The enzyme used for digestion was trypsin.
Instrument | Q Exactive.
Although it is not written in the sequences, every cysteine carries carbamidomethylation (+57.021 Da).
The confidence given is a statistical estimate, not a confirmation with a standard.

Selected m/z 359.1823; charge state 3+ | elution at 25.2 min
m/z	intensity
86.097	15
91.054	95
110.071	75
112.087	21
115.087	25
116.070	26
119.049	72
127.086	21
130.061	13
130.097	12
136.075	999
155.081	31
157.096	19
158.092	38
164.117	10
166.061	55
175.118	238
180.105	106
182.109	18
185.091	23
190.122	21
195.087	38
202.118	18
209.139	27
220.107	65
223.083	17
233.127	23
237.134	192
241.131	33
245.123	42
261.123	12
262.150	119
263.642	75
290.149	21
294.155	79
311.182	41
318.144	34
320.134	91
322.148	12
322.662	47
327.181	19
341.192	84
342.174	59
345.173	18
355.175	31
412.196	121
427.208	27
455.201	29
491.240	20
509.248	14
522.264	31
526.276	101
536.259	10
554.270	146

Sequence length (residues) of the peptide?
Peptide length = 9 residues.

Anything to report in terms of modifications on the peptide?
No reportable modification.

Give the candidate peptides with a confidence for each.
1. VHGPYYPSR | very strong, 99%

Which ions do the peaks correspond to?
175.12 → y1
262.15 → y2
180.11 → y3^2
522.26 → y4
237.13 → b2
294.16 → b3
554.27 → b5
158.09 → y1-NH3
245.12 → y2-NH3
341.19 → y3-H2O
342.17 → y3-NH3
536.26 → b5-H2O
209.14 → a2
526.28 → a5
127.09 → internal-GP-CO
155.08 → internal-GP
157.10 → internal-PS-CO
185.09 → internal-PS
195.09 → internal-HG
233.13 → internal-PY-CO
261.12 → internal-PY
318.14 → internal-GPY
455.20 → internal-HGPY
110.07 → H immonium
112.09 → R-NH3 immonium
136.08 → Y immonium

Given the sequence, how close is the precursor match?
Against the calculated m/z of 359.1822, the error is +0.4 ppm.

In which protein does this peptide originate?
ATPeF0F (MEDL_62104, A0A8S3V6D8), residues 107 to 115.

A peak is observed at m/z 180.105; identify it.
The peak at m/z 180.105 is y3^2: the last 3 residues (PSR), charge 2+.

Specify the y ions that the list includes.
y1, y2, y3 and y4.